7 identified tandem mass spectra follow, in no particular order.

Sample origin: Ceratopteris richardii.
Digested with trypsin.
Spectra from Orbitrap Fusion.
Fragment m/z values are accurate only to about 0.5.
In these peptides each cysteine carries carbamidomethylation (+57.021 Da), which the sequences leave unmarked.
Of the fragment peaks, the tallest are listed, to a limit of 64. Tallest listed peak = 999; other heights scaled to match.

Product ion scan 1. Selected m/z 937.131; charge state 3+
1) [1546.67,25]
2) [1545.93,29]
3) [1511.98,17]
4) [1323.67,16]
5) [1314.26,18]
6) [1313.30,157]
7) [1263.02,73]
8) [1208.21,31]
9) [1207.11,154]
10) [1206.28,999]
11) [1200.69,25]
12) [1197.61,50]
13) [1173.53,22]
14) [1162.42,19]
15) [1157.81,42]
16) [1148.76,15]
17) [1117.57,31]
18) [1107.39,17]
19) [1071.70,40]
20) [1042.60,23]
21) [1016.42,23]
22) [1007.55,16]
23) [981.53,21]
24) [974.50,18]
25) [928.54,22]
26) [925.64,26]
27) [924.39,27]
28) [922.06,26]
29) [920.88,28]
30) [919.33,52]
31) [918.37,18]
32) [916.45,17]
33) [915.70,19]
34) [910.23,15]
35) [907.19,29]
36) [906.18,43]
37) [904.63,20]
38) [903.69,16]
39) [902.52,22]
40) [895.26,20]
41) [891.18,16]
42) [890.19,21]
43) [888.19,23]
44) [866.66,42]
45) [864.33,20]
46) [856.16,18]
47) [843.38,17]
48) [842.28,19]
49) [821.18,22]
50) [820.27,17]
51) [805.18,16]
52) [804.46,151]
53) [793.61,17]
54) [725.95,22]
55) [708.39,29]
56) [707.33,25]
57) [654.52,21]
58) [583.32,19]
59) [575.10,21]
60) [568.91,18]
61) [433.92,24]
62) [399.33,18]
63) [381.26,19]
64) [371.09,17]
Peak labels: 654.52 (y(6)); 433.92 (y(8)^2+ +PD); 981.53 (y(9) +D); 1042.60 (y(19)^2+); 1157.81 (y(21)^2+ +TE); 1206.28 (y(22)^2+ +P); 804.46 (y(22)^3+); 1313.30 (y(24)^2+ +TL); 708.39 (b(7)-H2O); 906.18 (b(17)-H2O^2+)
Top candidate: ALTLPTEAEIMDLMEVADPDAVHTAR
Posterior probability: 0.90
Backbone bonds with an ion: 7 of 25
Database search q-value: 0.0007

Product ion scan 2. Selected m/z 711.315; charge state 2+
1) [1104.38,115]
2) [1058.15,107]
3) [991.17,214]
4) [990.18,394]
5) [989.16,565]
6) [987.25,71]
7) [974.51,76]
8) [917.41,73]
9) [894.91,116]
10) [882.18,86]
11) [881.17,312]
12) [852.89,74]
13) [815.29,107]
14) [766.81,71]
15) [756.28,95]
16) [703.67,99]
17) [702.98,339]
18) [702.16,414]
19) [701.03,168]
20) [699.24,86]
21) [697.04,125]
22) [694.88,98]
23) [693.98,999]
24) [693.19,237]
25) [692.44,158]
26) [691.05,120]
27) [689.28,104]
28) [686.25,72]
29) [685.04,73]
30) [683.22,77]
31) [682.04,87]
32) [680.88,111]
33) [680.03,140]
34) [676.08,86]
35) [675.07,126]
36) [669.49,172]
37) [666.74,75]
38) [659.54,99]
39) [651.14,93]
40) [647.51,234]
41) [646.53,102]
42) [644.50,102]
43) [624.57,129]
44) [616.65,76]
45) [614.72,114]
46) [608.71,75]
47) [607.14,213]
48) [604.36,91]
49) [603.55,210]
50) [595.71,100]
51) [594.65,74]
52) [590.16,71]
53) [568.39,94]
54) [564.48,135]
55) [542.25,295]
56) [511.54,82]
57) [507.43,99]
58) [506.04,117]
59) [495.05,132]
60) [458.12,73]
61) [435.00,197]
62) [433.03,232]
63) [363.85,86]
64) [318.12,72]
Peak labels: 435.00 (y(4)); 506.04 (y(5) +A); 607.14 (y(6) +T); 989.16 (y(10)); 495.05 (y(10)^2+); 1104.38 (y(11) +D); 318.12 (b(3) +TDT); 433.03 (b(4) +D); 815.29 (b(8)); 987.25 (b(10) +TA); 590.16 (y(6)-NH3); 685.04 (b(7)-NH3); 990.18 (y(10) M+1)
Top candidate: TDTDPDGLTAACGK
Posterior probability: 0.99
Backbone bonds with an ion: 5 of 13
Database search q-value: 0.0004
Protein: Uncharacterized protein (KP509_06G037500, A0A8T2UM20)
Residues: 149-162
Taxon: Ceratopteris richardii

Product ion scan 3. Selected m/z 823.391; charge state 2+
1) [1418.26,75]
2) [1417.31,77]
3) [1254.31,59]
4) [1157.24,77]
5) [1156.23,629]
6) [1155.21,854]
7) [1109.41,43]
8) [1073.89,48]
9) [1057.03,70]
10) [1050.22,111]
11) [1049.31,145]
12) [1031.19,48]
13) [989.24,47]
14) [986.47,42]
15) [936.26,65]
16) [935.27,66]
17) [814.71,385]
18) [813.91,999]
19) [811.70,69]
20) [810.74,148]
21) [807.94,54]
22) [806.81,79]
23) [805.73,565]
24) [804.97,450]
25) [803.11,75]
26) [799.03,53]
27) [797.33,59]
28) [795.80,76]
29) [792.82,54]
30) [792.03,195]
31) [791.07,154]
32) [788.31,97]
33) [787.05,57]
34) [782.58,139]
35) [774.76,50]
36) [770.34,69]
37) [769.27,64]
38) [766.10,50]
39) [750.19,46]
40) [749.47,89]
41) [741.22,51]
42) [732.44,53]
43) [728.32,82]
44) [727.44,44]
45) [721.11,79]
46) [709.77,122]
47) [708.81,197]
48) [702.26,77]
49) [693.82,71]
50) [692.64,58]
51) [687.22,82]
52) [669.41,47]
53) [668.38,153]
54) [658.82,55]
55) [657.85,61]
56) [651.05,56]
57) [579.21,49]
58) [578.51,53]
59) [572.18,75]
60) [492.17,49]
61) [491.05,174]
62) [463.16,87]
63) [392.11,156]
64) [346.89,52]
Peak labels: 766.10 (y(7)); 1155.21 (y(10) +PYE); 1254.31 (y(11) +V); 392.11 (b(3) +VEY); 491.05 (b(4) +V); 463.16 (a(4)); 813.91 (prec-H2O^2+); 492.17 (b(4) M+1); 1156.23 (y(10) M+1)
Top candidate: VEYVPYEVDGAYNK
Posterior probability: 0.90
Backbone bonds with an ion: 3 of 13
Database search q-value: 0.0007
Protein: Nudix hydrolase domain-containing protein (KP509_02G060800, A0A8T2VHT5)
Residues: 186-199
Taxon: Ceratopteris richardii

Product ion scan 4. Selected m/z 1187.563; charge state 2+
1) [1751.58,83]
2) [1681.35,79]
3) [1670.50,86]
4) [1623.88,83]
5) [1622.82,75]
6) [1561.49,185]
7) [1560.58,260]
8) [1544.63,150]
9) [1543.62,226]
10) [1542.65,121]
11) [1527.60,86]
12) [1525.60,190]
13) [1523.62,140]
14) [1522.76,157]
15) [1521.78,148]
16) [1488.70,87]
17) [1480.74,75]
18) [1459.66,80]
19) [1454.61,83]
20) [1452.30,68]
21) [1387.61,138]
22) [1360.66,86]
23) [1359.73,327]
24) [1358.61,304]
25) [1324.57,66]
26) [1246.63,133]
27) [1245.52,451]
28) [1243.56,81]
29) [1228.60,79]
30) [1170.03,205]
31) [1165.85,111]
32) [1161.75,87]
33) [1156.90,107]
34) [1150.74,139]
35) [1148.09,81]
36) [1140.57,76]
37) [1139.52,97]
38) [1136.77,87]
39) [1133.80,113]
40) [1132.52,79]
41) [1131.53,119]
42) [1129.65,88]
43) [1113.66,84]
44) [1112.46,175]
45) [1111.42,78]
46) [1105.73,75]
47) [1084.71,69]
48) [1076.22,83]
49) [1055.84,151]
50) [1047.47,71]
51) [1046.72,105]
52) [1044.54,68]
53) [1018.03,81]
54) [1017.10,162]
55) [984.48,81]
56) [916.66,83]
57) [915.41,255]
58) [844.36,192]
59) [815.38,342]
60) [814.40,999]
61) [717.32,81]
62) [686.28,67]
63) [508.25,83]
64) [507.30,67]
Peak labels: 507.30 (y(4)); 717.32 (y(6) +PL); 814.40 (y(7) +P); 915.41 (y(8) +T); 1044.54 (y(9) +E); 1131.53 (y(10) +S); 1245.52 (y(11) +N); 1358.61 (y(12) +I); 1521.78 (y(13) +Y); 1622.82 (y(14) +T); 1243.56 (b(11)); 1459.66 (b(13) +SE); 1560.58 (b(14) +T); 1228.60 (y(11)-NH3); 1111.42 (b(10)-H2O); 1112.46 (b(10)-NH3); 1542.65 (b(14)-H2O); 1543.62 (b(14)-NH3); 815.38 (y(7) M+1); 1113.66 (b(10)-NH3 M+1); 1132.52 (y(10) M+1); 1246.63 (y(11) M+1); 1522.76 (y(13) M+1); 1544.63 (b(14)-NH3 M+1); 1561.49 (b(14) M+1); 1623.88 (y(14) M+1)
Top candidate: TYASNNTTYINSETPPLSSWK
Posterior probability: 0.99
Backbone bonds with an ion: 10 of 20
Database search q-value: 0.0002
Protein: NADP-dependent oxidoreductase domain-containing protein (KP509_10G068200, A0A8T2TYF3)
Residues: 322-342
Taxon: Ceratopteris richardii

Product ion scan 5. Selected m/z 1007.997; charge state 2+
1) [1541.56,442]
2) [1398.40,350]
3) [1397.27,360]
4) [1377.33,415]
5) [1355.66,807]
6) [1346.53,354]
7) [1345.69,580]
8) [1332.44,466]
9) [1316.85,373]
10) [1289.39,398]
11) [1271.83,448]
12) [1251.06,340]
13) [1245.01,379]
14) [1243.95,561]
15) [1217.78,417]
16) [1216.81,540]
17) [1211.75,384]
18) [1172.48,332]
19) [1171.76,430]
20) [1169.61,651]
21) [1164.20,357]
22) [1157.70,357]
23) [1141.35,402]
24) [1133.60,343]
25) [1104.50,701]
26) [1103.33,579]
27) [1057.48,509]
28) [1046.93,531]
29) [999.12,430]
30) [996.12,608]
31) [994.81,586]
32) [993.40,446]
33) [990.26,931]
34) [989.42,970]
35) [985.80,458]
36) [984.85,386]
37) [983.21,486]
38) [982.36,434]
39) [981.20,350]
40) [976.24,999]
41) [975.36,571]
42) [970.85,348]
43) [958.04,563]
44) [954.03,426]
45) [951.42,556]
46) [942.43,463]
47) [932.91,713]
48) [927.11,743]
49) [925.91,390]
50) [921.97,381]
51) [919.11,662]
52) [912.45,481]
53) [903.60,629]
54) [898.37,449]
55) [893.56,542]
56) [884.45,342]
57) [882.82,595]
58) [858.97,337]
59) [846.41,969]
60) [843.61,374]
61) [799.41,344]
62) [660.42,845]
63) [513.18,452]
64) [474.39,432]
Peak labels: 474.39 (y(4)); 660.42 (y(5) +W); 846.41 (y(6) +W); 975.36 (y(7) +E); 1345.69 (y(10) +ELQ); 799.41 (b(7)); 912.45 (b(8) +L); 1169.61 (b(10) +QE); 1355.66 (b(11) +W); 999.12 (prec-H2O^2+); 1346.53 (y(10) M+1)
Top candidate: VVQEDVELQEWWAEVR
Posterior probability: 0.99
Backbone bonds with an ion: 7 of 15
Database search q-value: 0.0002
Protein: Lipoxygenase (KP509_04G084600, A0A8T2V200)
Residues: 624-639
Taxon: Ceratopteris richardii

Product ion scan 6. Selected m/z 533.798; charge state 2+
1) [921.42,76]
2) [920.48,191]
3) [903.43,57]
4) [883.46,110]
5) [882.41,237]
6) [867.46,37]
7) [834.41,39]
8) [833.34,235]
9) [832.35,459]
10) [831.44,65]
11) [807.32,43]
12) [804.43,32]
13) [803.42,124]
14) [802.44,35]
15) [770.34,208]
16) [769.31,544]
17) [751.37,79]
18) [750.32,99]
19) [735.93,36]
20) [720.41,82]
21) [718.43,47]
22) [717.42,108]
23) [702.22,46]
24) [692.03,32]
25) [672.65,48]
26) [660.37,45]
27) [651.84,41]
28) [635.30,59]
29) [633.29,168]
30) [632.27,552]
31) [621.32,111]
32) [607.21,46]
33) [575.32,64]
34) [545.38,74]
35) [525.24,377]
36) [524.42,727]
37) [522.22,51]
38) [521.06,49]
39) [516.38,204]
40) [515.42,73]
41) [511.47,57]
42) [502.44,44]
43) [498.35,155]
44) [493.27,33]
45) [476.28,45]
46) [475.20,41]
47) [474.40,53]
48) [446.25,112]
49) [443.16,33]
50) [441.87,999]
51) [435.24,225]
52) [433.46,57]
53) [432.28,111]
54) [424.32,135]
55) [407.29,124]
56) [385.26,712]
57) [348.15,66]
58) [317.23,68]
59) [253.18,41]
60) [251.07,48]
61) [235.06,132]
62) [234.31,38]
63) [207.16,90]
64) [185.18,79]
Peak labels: 317.23 (y(3) +GLK); 446.25 (y(4) +E); 575.32 (y(5) +E); 632.27 (y(6) +G); 769.31 (y(7) +H); 385.26 (y(7)^2+); 882.41 (y(8) +L); 441.87 (y(8)^2+); 498.35 (y(9)^2+ +L); 185.18 (b(2) +AL); 435.24 (b(4) +LH); 621.32 (b(6) +GE); 750.32 (b(7) +E); 807.32 (b(8) +G); 920.48 (b(9) +L); 407.29 (a(4)); 524.42 (prec-H2O^2+); 633.29 (y(6) M+1); 770.34 (y(7) M+1); 883.46 (y(8) M+1); 921.42 (b(9) M+1)
Top candidate: ALLHGEEGLK
Posterior probability: 0.99
Backbone bonds with an ion: 9 of 9
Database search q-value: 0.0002

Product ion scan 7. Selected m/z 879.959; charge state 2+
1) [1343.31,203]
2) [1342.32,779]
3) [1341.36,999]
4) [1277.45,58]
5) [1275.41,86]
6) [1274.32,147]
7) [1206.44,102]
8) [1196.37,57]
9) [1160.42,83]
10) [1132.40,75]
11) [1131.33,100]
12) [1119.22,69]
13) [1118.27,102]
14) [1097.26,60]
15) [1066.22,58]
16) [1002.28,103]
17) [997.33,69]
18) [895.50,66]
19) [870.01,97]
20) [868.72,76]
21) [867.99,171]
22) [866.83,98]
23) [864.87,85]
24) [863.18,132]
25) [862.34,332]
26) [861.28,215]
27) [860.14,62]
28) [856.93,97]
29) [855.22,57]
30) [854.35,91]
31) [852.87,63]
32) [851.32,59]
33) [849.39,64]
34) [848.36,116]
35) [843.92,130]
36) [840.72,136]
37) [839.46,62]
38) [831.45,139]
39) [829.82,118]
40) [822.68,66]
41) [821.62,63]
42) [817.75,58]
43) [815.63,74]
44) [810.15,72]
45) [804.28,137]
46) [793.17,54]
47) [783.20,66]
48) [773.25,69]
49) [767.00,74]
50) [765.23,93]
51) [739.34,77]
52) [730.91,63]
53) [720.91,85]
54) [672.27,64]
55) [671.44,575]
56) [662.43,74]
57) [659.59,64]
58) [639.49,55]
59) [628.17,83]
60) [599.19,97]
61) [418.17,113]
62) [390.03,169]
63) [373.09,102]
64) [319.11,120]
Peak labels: 599.19 (y(5)); 1002.28 (y(8) +QM[+15.9949]Q); 1131.33 (y(9) +E); 1341.36 (y(11) +PI); 671.44 (y(11)^2+); 720.91 (y(12)^2+ +V); 319.11 (b(3) +FGN); 418.17 (b(4) +V); 628.17 (b(6) +PI); 1160.42 (b(10)); 739.34 (b(7)-H2O); 390.03 (a(4)); 1342.32 (y(11) M+1)
Top candidate: FGNVPIEQM[+15.9949]QPLLEK
Posterior probability: 0.90
Backbone bonds with an ion: 5 of 14
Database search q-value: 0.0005
Protein: NADP-dependent oxidoreductase domain-containing protein (KP509_06G066700, A0A8T2UJ66)
Residues: 245-259
Taxon: Ceratopteris richardii